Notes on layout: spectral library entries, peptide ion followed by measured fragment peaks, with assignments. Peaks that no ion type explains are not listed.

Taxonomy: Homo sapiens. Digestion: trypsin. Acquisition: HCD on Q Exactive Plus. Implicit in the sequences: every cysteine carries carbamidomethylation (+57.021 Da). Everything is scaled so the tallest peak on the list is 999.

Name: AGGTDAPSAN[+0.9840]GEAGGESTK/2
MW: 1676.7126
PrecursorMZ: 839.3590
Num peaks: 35
129.066 46 b2+
129.102 159 y1-H2O+
130.086 54 y1-NH3+
141.065 198 int GT-H2O
147.113 160 y1+
159.076 46 int GT
238.118 52 int APS-H2O
248.158 58 y2+
256.092 75 int GTD-H2O
256.129 48 int APS
269.124 63 b4-H2O+
274.104 48 int GTD
287.134 111 b4+
331.124 165 int GGTD
335.192 91 y3+
371.155 76 int DAPS
384.150 360 b5-H2O+
402.160 198 b5+
428.177 128 int PSAN[+0.9840]G
455.186 301 b6-H2O+
473.199 132 b6+
521.255 94 y5+
578.274 178 y6+
594.263 53 y13-H2O++
603.271 180 y13++
639.272 85 b8-H2O+
649.316 224 y7+
778.348 72 y8+
835.378 511 y9+
950.404 471 y10+
1021.449 177 y11+
1108.475 212 y12+
1187.506 141 y13-H2O+
1205.530 999 y13+
1391.574 49 y15+
Conf.: secure, 99%